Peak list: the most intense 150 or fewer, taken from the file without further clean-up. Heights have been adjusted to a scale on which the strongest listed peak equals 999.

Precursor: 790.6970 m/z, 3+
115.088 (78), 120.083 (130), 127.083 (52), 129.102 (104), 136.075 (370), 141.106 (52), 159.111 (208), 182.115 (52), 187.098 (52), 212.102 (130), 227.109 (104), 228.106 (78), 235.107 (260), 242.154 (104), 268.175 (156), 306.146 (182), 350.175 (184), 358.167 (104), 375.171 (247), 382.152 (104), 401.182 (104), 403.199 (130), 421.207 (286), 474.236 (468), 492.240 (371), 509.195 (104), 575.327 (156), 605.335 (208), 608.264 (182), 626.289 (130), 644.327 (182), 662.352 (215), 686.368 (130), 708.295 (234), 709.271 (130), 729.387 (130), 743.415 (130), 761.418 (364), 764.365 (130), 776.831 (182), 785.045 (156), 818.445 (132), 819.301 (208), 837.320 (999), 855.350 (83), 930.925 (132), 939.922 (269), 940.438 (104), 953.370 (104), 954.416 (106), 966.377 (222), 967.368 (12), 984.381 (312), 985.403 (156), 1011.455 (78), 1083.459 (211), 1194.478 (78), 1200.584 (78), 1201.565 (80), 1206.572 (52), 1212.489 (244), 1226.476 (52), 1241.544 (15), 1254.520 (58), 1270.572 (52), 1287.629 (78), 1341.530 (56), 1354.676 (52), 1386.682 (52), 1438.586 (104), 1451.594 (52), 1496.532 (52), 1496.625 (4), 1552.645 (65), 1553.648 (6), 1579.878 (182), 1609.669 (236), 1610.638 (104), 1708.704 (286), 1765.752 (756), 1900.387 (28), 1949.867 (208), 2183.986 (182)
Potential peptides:
* SVYAALGVGGGPEEVFPGC[+305.0682]QK 0.85
Modified residues: glutathionylation on C19; Formula: C102H156N26O35S2; Calculated mass: 2369.0668 Da; Precursor mass error: +1.0 ppm; Explained intensity: 63%; Bond coverage: 14 of 20; Order not shown by the fragments: S1-V2, P17-K21
Explained peaks:
120.083,immonium F
129.102,y1-H2O+
136.075,immonium Y
159.111,a2+
212.102,internal GGP
235.107,internal YA
306.146,internal YAA
350.175,b3+
403.199,b4-H2O+
421.207,b4+
474.236,b5-H2O+
492.240,b5+
605.335,b6+
662.352,b7+
743.415,b8-H2O+
761.418,b8+
776.831,y12++
818.445,b9+
837.320,y5+
930.925,y16-H2O++
939.922,y16++
967.368,y6-NH3+
984.381,y6+
1083.459,y7+
1194.478,y8-H2O+
1212.489,y8+
1287.629,b14+
1341.530,y9+
1386.682,b15+
1438.586,y10+
1552.645,y12+
1553.648,y12+ isotope
1609.669,y13+
1708.704,y14+
1765.752,y15+
1949.867,y17+
2183.986,y19+

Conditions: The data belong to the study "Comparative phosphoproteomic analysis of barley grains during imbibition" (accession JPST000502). Recorded for this sample: organism: Hordeum vulgare; strain: Golden Promise; material: embryo; extract: phosphopeptide enrichment (HAMMOC, titania). Digestion of the proteins employed trypsin. The instrument used was TripleTOF 5600.